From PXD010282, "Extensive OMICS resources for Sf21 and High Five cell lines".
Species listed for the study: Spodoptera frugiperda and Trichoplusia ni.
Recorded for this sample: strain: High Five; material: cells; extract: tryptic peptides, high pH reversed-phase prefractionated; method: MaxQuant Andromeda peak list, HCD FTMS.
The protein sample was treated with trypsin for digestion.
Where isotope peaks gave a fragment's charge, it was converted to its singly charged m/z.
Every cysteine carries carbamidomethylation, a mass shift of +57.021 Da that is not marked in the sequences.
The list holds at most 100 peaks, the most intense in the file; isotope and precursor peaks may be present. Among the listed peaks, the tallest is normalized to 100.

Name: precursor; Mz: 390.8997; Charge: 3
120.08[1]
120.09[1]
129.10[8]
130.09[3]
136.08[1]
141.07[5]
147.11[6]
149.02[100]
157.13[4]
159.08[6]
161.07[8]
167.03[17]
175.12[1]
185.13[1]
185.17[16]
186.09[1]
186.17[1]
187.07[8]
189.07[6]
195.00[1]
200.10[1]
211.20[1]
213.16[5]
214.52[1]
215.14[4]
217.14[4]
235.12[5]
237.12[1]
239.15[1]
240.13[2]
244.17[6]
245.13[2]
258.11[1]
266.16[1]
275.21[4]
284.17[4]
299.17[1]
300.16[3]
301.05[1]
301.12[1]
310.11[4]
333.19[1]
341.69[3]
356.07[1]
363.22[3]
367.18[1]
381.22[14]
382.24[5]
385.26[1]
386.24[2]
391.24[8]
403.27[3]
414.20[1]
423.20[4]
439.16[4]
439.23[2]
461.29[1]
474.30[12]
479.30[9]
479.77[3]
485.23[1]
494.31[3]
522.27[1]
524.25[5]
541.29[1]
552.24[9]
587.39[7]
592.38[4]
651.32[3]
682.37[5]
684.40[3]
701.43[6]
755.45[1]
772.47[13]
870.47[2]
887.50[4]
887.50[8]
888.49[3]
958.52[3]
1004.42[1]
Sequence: VLADANLAQKK [confident, 99%]
Molecular formula: C51H91N15O16 | Theoretical neutral mass: 1169.6768 Da | Precursor error: +0.4 ppm | Matched intensity: 27% | Cleavages seen: 9 of 10 | Organism: Trichoplusia ni | Order not shown by the fragments: V1-L2
Matched peaks:
y1 +K	147.11
y2 +K	275.21
y3 +Q	403.27
y4 +A	474.30
y5 +L	587.39
y6 +N	701.43
y7 +A	772.47
y8 +D	887.50
y9^2 +A	479.77
b2 +VL	213.16
y1-H2O	129.10
y1-NH3	130.09
y3-H2O	385.26
y3-NH3	386.24
y6-NH3	684.40
y7-NH3	755.45
y8-NH3	870.47
a2	185.17
internal ADA	258.11
internal ANL	299.17
internal LAD	300.16
internal DAN	301.12
internal DANL	414.20
a2 iso1	186.17
y8 iso1	888.49